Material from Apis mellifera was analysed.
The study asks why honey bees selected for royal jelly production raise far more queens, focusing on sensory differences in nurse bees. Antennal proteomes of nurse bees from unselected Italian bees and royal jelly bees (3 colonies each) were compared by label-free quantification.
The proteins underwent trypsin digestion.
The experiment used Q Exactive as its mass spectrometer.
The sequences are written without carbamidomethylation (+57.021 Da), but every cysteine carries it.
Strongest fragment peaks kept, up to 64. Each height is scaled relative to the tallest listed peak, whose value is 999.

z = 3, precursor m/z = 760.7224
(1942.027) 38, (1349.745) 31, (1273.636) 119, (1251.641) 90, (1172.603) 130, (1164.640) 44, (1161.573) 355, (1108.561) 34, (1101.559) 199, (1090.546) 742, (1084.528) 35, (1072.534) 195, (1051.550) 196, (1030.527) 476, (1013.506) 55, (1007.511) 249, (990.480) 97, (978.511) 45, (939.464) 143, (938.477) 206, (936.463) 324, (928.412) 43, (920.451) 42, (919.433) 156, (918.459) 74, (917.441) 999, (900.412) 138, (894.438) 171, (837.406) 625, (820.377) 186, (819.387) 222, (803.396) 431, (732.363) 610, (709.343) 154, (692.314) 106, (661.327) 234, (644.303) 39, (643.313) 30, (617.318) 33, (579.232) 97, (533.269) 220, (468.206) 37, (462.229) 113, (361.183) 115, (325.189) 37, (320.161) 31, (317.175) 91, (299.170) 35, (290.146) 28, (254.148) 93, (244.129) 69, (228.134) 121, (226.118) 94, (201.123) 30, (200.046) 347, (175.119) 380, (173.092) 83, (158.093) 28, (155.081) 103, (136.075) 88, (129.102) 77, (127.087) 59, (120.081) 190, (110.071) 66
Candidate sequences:
1) QAMHQLQVATAALNAAQATADR - firm
Calculated mass: 2279.1441 Da
Error: +0.6 ppm
Explained intensity: 78%
Bonds covered: 17 of 21
Species: Apis mellifera
Measured neutral mass: 2279.145 Da
Order not shown by the fragments: Q1-H4, Q5-L6
Assignments: 917.44 (y9+), 1090.55 (b10-H2O+), 837.41 (b7+), 732.36 (y7+), 1030.53 (y10+), 803.40 (y8+), 175.12 (y1+), 1161.57 (b11-H2O+), 936.46 (b8+), 1007.51 (b9+), 661.33 (y6+), 819.39 (b7-H2O+), 533.27 (y5+), 1101.56 (y11+), 820.38 (b7-NH3+), 919.43 (b8-NH3+), 709.34 (b6+), 900.41 (y9-NH3+), 1172.60 (y12+), 228.13 (internal QV), 1273.64 (y13+), 361.18 (y3+), 462.23 (y4+), 692.31 (b6-NH3+), 155.08 (internal AT-H2O), 990.48 (b9-NH3+), 579.23 (b5-NH3+), 226.12 (internal ATA-H2O), 173.09 (internal AT), 918.46 (b8-H2O+), 244.13 (internal ATA), 110.07 (imm(H)), 1013.51 (y10-NH3+), 644.30 (y6-NH3+), 468.21 (b4+), 299.17 (internal QVA), 1084.53 (y11-NH3+), 1108.56 (b10+), 643.31 (y6-H2O+), 290.15 (y2+), 158.09 (y1-NH3+)